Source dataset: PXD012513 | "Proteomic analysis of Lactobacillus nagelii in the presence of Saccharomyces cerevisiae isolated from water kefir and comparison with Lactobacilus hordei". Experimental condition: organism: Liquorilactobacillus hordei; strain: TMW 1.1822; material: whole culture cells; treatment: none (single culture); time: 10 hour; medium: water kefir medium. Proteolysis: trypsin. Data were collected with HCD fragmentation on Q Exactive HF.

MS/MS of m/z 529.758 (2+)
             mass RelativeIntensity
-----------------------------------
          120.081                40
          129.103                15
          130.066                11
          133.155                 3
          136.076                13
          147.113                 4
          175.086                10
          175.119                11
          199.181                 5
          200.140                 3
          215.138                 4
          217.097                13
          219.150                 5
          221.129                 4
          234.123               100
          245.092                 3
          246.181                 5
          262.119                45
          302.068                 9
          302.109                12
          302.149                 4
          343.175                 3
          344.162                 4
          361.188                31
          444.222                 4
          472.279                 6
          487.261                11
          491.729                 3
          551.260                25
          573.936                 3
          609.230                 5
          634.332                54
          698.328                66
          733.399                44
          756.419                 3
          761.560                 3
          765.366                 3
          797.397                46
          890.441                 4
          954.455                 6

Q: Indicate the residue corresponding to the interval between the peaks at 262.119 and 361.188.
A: The gap equals 99.069 and corresponds to valine (V), which has a residue mass of 99.068.

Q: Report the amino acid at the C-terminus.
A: Residue: arginine (R).

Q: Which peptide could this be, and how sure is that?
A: NFVFTM[Oxidation]QR - firm

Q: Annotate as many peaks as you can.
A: 120.08 immonium F, 175.12 y1, 234.12 a2, 245.09 b2-NH3, 262.12 b2, 343.18 b3-H2O, 344.16 b3-NH3, 361.19 b3, 487.26 y4-CH4SO, 551.26 y4, 634.33 y5-CH4SO, 698.33 y5, 733.40 y6-CH4SO, 797.40 y6

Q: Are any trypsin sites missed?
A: Zero missed sites.

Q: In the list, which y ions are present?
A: y1, y4, y5 and y6.

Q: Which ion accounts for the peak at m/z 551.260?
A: Assignment for m/z 551.260: y4, i.e. the last 4 residues (TMQR), charge 1+.